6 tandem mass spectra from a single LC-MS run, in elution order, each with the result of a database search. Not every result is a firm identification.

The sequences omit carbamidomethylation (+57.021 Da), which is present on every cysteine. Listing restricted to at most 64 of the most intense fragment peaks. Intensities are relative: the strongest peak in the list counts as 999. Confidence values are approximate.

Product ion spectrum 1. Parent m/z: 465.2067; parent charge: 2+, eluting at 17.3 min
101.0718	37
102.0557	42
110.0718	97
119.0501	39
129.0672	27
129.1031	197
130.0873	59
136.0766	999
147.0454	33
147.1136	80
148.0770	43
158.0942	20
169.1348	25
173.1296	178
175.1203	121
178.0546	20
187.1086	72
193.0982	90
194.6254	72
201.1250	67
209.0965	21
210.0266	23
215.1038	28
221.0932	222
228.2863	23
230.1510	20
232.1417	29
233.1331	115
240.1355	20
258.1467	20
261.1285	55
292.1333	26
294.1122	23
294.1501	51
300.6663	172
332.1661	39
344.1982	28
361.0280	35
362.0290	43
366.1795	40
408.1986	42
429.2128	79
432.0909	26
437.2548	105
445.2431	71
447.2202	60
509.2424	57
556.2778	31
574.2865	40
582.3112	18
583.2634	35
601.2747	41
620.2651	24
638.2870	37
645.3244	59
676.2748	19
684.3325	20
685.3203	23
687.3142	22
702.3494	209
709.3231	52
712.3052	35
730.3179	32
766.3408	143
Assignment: YGAETNM(ox)K
ID confidence: high
Bond coverage: 6 of 7
Measured neutral mass: 928.399 Da
Specificity: one end was not made by the enzyme
What each peak is:
101.0718	37	internal GA-CO
102.0557	42	Imm-E
110.0718	97	unassigned
119.0501	39	unassigned
129.0672	27	internal GA
129.1031	197	y1-H2O
130.0873	59	y1-NH3
136.0766	999	Imm-Y
147.0454	33	unassigned
147.1136	80	y1
148.0770	43	unassigned
158.0942	20	unassigned
169.1348	25	unassigned
173.1296	178	unassigned
175.1203	121	unassigned
178.0546	20	unassigned
187.1086	72	unassigned
193.0982	90	a2
194.6254	72	unassigned
201.1250	67	unassigned
209.0965	21	unassigned
210.0266	23	unassigned
215.1038	28	unassigned
221.0932	222	b2
228.2863	23	unassigned
230.1510	20	y2-CH4SO
232.1417	29	unassigned
233.1331	115	unassigned
240.1355	20	unassigned
258.1467	20	unassigned
261.1285	55	unassigned
292.1333	26	b3
294.1122	23	unassigned
294.1501	51	y2
300.6663	172	unassigned
332.1661	39	unassigned
344.1982	28	unassigned
361.0280	35	unassigned
362.0290	43	unassigned
366.1795	40	unassigned
408.1986	42	unassigned
429.2128	79	unassigned
432.0909	26	unassigned
437.2548	105	unassigned
445.2431	71	y4-CH4SO
447.2202	60	unassigned
509.2424	57	y4
556.2778	31	unassigned
574.2865	40	y5-CH4SO
582.3112	18	unassigned
583.2634	35	unassigned
601.2747	41	unassigned
620.2651	24	unassigned
638.2870	37	y5
645.3244	59	y6-CH4SO
676.2748	19	unassigned
684.3325	20	unassigned
685.3203	23	unassigned
687.3142	22	unassigned
702.3494	209	y7-CH4SO
709.3231	52	y6
712.3052	35	unassigned
730.3179	32	unassigned
766.3408	143	y7

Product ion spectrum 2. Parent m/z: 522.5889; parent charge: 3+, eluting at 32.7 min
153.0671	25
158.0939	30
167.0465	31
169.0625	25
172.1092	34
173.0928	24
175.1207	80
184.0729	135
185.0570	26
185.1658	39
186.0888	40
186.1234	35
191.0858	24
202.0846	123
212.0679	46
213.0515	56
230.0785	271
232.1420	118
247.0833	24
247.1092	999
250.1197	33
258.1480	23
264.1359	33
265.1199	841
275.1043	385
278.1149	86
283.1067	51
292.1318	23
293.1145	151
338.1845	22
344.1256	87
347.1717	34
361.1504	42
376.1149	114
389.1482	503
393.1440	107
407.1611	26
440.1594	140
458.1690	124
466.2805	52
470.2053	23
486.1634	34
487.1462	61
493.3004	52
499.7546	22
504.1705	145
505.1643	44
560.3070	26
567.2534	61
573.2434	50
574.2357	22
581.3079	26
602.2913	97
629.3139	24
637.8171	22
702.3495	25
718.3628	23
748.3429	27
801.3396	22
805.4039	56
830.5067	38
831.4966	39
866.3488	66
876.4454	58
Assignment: unassigned
Measured neutral mass: 1564.745 Da

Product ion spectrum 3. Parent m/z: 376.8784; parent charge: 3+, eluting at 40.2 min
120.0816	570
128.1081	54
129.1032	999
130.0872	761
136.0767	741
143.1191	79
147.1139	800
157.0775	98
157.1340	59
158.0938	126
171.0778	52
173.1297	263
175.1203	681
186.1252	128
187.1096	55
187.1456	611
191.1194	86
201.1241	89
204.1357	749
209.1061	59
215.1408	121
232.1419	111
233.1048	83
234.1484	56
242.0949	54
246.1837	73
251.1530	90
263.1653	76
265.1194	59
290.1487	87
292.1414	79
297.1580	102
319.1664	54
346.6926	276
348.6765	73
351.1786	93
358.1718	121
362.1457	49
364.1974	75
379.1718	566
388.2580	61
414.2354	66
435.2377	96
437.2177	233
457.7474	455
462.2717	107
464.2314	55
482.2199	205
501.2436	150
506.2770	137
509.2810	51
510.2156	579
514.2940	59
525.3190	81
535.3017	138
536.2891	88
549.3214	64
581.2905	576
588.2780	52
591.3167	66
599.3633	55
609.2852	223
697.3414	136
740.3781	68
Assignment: RGTVYYALGK isolated at M+1
ID confidence: fairly high
Bond coverage: 4 of 9
Measured neutral mass: 1127.613 Da (M+1 peak)
What each peak is:
120.0816	570	unassigned
128.1081	54	unassigned
129.1032	999	y1-H2O
130.0872	761	y1-NH3
136.0767	741	Imm-Y
143.1191	79	unassigned
147.1139	800	y1
157.0775	98	unassigned
157.1340	59	unassigned
158.0938	126	b3²⁺
171.0778	52	unassigned
173.1297	263	unassigned
175.1203	681	unassigned
186.1252	128	y2-H2O
187.1096	55	y2-NH3
187.1456	611	unassigned
191.1194	86	unassigned
201.1241	89	unassigned
204.1357	749	y2
209.1061	59	unassigned
215.1408	121	unassigned
232.1419	111	unassigned
233.1048	83	unassigned
234.1484	56	unassigned
242.0949	54	unassigned
246.1837	73	unassigned
251.1530	90	unassigned
263.1653	76	unassigned
265.1194	59	unassigned
290.1487	87	unassigned
292.1414	79	unassigned
297.1580	102	unassigned
319.1664	54	unassigned
346.6926	276	unassigned
348.6765	73	unassigned
351.1786	93	unassigned
358.1718	121	unassigned
362.1457	49	unassigned
364.1974	75	unassigned
379.1718	566	unassigned
388.2580	61	y4
414.2354	66	unassigned
435.2377	96	unassigned
437.2177	233	unassigned
457.7474	455	unassigned
462.2717	107	unassigned
464.2314	55	unassigned
482.2199	205	unassigned
501.2436	150	unassigned
506.2770	137	unassigned
509.2810	51	unassigned
510.2156	579	unassigned
514.2940	59	unassigned
525.3190	81	unassigned
535.3017	138	unassigned
536.2891	88	unassigned
549.3214	64	unassigned
581.2905	576	unassigned
588.2780	52	unassigned
591.3167	66	unassigned
599.3633	55	unassigned
609.2852	223	unassigned
697.3414	136	unassigned
740.3781	68	b6

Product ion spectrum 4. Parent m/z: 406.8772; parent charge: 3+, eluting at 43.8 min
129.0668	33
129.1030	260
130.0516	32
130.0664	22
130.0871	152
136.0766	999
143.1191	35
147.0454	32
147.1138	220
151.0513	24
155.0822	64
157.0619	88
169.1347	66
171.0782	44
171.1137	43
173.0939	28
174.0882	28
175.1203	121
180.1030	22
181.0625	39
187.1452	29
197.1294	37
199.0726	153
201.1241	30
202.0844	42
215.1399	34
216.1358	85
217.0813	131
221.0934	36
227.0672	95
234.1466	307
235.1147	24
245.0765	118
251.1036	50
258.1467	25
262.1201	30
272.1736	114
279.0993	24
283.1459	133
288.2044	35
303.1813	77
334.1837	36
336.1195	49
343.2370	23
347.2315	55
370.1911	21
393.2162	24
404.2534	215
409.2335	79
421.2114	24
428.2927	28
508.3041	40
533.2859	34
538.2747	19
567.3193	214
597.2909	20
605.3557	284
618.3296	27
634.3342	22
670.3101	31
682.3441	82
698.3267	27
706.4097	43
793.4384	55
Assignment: YFNSTPVHPR isolated at M+1
ID confidence: high
Bond coverage: 7 of 9
Measured neutral mass: 1217.610 Da (M+1 peak)
What each peak is:
129.0668	33	unassigned
129.1030	260	unassigned
130.0516	32	unassigned
130.0664	22	unassigned
130.0871	152	unassigned
136.0766	999	Imm-Y
143.1191	35	unassigned
147.0454	32	unassigned
147.1138	220	unassigned
151.0513	24	unassigned
155.0822	64	unassigned
157.0619	88	unassigned
169.1347	66	unassigned
171.0782	44	unassigned
171.1137	43	unassigned
173.0939	28	unassigned
174.0882	28	unassigned
175.1203	121	y1
180.1030	22	unassigned
181.0625	39	unassigned
187.1452	29	unassigned
197.1294	37	unassigned
199.0726	153	unassigned
201.1241	30	unassigned
202.0844	42	unassigned
215.1399	34	unassigned
216.1358	85	unassigned
217.0813	131	unassigned
221.0934	36	unassigned
227.0672	95	unassigned
234.1466	307	unassigned
235.1147	24	unassigned
245.0765	118	unassigned
251.1036	50	unassigned
258.1467	25	unassigned
262.1201	30	unassigned
272.1736	114	y2
279.0993	24	unassigned
283.1459	133	a2
288.2044	35	unassigned
303.1813	77	y5²⁺
334.1837	36	unassigned
336.1195	49	unassigned
343.2370	23	unassigned
347.2315	55	unassigned
370.1911	21	unassigned
393.2162	24	unassigned
404.2534	215	unassigned
409.2335	79	y3
421.2114	24	unassigned
428.2927	28	unassigned
508.3041	40	y4
533.2859	34	unassigned
538.2747	19	unassigned
567.3193	214	unassigned
597.2909	20	unassigned
605.3557	284	y5
618.3296	27	unassigned
634.3342	22	unassigned
670.3101	31	unassigned
682.3441	82	unassigned
698.3267	27	unassigned
706.4097	43	y6
793.4384	55	y7

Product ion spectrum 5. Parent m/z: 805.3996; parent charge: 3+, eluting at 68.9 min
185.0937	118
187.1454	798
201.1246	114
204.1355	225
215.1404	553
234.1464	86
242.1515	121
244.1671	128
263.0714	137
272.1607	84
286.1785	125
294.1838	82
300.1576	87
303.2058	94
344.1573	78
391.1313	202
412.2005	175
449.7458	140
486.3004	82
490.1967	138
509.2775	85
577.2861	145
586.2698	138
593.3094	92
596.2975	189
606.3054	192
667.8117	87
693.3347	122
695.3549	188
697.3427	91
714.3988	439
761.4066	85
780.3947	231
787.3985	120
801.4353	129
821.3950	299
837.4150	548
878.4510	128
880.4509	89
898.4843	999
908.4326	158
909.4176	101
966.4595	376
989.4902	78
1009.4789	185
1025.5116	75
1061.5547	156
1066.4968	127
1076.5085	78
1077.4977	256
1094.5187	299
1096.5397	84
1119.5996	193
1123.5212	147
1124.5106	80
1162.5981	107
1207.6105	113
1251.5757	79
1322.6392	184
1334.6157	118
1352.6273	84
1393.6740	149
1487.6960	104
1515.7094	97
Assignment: unassigned
Measured neutral mass: 2413.177 Da

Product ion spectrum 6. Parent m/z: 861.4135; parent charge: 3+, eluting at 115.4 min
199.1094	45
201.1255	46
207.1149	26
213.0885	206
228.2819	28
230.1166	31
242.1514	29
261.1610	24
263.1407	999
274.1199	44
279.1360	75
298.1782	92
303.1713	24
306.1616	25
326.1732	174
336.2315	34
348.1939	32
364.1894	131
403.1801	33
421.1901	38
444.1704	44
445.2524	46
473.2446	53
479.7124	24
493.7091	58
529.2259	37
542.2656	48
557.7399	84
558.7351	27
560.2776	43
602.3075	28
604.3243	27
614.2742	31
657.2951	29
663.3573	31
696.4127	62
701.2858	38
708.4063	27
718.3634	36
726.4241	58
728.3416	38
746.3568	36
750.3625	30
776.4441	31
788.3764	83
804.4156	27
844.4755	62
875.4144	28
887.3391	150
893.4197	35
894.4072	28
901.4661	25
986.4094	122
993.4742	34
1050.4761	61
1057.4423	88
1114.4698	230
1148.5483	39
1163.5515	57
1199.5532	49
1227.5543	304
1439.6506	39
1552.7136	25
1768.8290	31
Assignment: (+26)-M(ox)AFGHDGEVAGLPDIFSWFVTPF
ID confidence: very low
Lower-ranked matches: (+26)-MAFGH(ox)DGEVAGLPDIFSWFVTPF, very low
Too few site-determining ions to place the modification firmly.
Measured neutral mass: 2581.219 Da
What each peak is, assuming the first:
199.1094	45	internal TP
201.1255	46	internal VT
207.1149	26	unassigned
213.0885	206	internal PD
228.2819	28	unassigned
230.1166	31	unassigned
242.1514	29	internal AGL
261.1610	24	internal IF
263.1407	999	y2
274.1199	44	internal SW
279.1360	75	unassigned
298.1782	92	internal VTP
303.1713	24	unassigned
306.1616	25	unassigned
326.1732	174	internal LPD
336.2315	34	unassigned
348.1939	32	internal IFS
364.1894	131	y3
403.1801	33	internal FSW-H2O
421.1901	38	internal FSW
444.1704	44	b8²⁺
445.2524	46	y4-H2O
473.2446	53	internal PDIF
479.7124	24	unassigned
493.7091	58	b9²⁺
529.2259	37	b10²⁺
542.2656	48	unassigned
557.7399	84	b11²⁺
558.7351	27	unassigned
560.2776	43	internal PDIFS
602.3075	28	unassigned
604.3243	27	unassigned
614.2742	31	b12²⁺
657.2951	29	unassigned
663.3573	31	unassigned
696.4127	62	unassigned
701.2858	38	b6
708.4063	27	unassigned
718.3634	36	unassigned
726.4241	58	unassigned
728.3416	38	unassigned
746.3568	36	internal PDIFSW
750.3625	30	unassigned
776.4441	31	unassigned
788.3764	83	unassigned
804.4156	27	unassigned
844.4755	62	unassigned
875.4144	28	unassigned
887.3391	150	b8
893.4197	35	unassigned
894.4072	28	unassigned
901.4661	25	unassigned
986.4094	122	b9
993.4742	34	unassigned
1050.4761	61	b11-CH4SO
1057.4423	88	b10
1114.4698	230	b11
1148.5483	39	unassigned
1163.5515	57	b12-CH4SO
1199.5532	49	a12
1227.5543	304	b12
1439.6506	39	b14
1552.7136	25	b15
1768.8290	31	b17-H2O

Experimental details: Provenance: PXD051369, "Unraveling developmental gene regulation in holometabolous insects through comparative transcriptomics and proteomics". Organism of origin: Bombyx mori. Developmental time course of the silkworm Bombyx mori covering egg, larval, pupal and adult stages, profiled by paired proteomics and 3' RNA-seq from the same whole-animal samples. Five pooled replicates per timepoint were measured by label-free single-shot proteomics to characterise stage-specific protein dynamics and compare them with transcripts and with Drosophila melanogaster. Sample details: material: whole animal; time: egg, freshly laid (white); stage: egg. Digested with trypsin. The fragmentation method was HCD, and the measurements were made on Orbitrap Exploris 480.